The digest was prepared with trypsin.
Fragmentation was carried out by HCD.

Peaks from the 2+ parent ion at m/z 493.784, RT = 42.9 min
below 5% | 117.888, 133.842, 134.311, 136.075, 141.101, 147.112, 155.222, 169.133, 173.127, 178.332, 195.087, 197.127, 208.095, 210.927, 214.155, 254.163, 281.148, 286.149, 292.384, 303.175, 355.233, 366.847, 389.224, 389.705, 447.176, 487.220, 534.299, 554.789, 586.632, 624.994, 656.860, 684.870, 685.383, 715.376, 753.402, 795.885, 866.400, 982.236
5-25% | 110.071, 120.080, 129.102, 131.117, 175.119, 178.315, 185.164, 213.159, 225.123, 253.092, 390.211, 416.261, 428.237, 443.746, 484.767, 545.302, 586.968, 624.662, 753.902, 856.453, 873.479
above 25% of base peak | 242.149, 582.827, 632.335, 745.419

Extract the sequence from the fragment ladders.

Neutral mass 985.553 Da (precursor m/z 493.784, 2+).

y ladder, read from the C-terminal end, beginning with water plus a proton (19.018):
y1 175.119: +156.101 = R
y2 303.175: +128.056 = Q
y3 416.261: +113.086 = L/I
y4 545.302: +129.041 = E
y5 632.335: +87.033 = S
y6 745.419: +113.084 = L/I
y7 873.479: +128.060 = Q
Delta mass, final y ion to intact peptide (MH+): 113.08 = L/I

b ions in order from the N-terminus, measured from a proton (1.007):
b2 242.149: +241.142 = tentatively L/I + Q, order unknown
b3 355.233: +113.084 = L/I

The spectrum matches LQLSEIQR, whose calculated mass is 985.556 Da. Note that the steps do not separate L from I.

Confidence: 0.99
Ions assigned:
m/z 175.119: y_1+
m/z 303.175: y_2+
m/z 416.261: y_3+
m/z 545.302: y_4+
m/z 632.335: y_5+
m/z 745.419: y_6+
m/z 873.479: y_7+
m/z 242.149: b_2+
m/z 355.233: b_3+
m/z 286.149: y_2-NH3+
m/z 856.453: y_7-NH3+
m/z 428.237: y_7-H2O++
m/z 225.123: b_2-NH3+
m/z 214.155: a_2+